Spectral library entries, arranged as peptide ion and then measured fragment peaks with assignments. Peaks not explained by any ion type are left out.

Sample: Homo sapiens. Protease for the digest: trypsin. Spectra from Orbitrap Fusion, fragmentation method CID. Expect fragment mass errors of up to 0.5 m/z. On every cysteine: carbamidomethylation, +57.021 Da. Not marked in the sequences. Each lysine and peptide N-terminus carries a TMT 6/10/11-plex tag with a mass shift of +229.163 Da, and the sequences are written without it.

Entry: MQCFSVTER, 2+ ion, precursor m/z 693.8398
"333.25","147" [a1]
"361.29","356" [b1]
"388.22","168" [y3-NH3]
"489.33","371" [b2]
"591.34","226" [y5]
"621.20","113" [a3]
"649.28","520" [b3]
"685.22","1000" [precursor-H2O^2]
"738.31","227" [y6]
"768.23","88" [a4]
"796.39","461" [b4]
"865.28","217" [b5-H2O]
"883.19","580" [b5]
"884.29","120" [b5+i]
"898.18","401" [y7]
"899.37","93" [y7+i]
"954.33","152" [a6]
"964.38","306" [b6-H2O]
"982.49","699" [b6]
"1026.22","643" [y8]
"1027.36","152" [y8+i]
"1065.24","94" [b7-H2O]
"1083.19","300" [b7]
"1212.30","660" [b8]
"1213.31","231" [b8+i]
Match confidence: firm